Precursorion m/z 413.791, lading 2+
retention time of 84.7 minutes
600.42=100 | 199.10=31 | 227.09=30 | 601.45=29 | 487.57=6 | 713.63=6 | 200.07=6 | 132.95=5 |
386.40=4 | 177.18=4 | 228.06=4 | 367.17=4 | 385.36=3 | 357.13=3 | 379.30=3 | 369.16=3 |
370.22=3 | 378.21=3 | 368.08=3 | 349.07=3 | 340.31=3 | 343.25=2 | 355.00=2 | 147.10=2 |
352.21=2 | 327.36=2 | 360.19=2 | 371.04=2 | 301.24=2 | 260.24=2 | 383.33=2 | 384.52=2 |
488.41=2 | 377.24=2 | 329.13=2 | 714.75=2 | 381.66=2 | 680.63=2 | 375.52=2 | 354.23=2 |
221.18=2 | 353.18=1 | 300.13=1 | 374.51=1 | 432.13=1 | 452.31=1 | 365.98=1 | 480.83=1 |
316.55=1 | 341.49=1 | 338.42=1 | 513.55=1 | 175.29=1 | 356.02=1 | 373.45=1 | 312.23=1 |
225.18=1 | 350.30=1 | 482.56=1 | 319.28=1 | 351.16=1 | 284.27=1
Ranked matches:
1) LLINLIK (confidence 50%)
2) LLINLLK (confidence 50%)
Interpreted peaks (first sequence): 147.10 y1, 600.42 y5, 713.63 y6, 227.09 b2, 340.31 b3, 199.10 a2, 601.45 y5 iso1, 714.75 y6 iso1

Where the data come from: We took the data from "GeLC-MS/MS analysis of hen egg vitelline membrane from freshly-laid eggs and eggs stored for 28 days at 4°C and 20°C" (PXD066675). The analysed material came from Gallus gallus. Conditions of this sample: strain: Lohmann Tradition laying hens; material: egg vitelline membrane; time: 28 days storage; treatment: storage at 20 °C. Enzyme: trypsin. Which instrument? LTQ Orbitrap Velos. Low-resolution MS/MS; allow 0.5 m/z on fragment masses.